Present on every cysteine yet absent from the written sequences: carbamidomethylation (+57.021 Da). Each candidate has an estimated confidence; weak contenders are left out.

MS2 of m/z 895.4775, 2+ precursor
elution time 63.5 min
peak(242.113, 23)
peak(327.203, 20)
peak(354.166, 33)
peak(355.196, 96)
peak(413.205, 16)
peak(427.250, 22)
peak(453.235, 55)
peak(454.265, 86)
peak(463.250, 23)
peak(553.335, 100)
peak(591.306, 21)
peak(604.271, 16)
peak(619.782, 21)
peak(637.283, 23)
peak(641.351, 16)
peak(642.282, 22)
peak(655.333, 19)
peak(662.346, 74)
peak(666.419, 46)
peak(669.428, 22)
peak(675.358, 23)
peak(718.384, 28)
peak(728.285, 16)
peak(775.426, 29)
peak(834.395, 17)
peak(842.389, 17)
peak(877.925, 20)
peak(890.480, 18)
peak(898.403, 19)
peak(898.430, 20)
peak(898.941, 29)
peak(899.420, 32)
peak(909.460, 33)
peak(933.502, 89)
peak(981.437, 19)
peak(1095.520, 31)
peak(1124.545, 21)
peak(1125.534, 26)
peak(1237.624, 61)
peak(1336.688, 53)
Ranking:
- [Delta:H(2)C(2)]-TGGLVVLSESFGHSVFK, low, 40%
- something unlisted, low, 60%
Neutral mass: 1788.940 Da
Fragment matches: 242.11 b3 | 327.20 a4 | 355.20 b4 | 454.27 b5 | 463.25 y4-NH3 | 553.34 b6 | 666.42 b7 | 718.38 y13^2 | 1124.55 y10 | 1237.62 y11 | 1336.69 y12

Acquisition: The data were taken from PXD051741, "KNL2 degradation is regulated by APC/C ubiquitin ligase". Taxon: Arabidopsis thaliana. Recorded for this sample: extract: IgG bead affinity purification, in-gel tryptic digest. The digestion used trypsin. Recorded on maXis.